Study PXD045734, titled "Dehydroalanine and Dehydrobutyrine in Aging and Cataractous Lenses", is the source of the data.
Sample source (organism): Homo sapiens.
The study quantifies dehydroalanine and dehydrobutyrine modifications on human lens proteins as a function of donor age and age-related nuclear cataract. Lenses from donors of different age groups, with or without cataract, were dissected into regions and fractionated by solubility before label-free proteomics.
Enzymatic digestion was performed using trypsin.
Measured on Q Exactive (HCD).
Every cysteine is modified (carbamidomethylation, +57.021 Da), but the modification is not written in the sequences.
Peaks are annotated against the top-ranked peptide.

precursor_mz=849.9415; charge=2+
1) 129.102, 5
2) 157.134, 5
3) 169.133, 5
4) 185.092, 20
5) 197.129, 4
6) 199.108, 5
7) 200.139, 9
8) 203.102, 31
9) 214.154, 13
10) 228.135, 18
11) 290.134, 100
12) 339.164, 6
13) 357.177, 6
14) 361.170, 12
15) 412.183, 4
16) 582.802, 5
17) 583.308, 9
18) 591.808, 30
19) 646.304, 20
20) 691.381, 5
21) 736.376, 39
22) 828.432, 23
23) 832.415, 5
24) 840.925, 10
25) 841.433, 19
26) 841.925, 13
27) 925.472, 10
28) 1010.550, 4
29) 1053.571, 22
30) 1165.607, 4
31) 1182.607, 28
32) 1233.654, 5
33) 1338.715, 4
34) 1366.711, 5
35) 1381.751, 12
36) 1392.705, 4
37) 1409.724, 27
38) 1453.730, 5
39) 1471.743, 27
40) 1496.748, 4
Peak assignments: y3 at 290.13, y4 at 361.17, y7 at 646.30, y14 at 1471.74, y14^2 at 736.38, b2 at 228.14, b8 at 925.47, b9 at 1053.57, b12 at 1338.72, b13 at 1409.72, y14-H2O at 1453.73, b11-H2O at 1233.65, b13-NH3 at 1392.71, a2 at 200.14, a13 at 1381.75, precursor-H2O^2 at 840.93, precursor-NH3^2 at 841.43, internal-PV-CO at 169.13, internal-PS at 185.09, internal-PV at 197.13, internal-PT at 199.11, internal-PTSA at 357.18
Suggested sequence: [+43.0058]-AIPVSREEKPTSAPSS (0.35)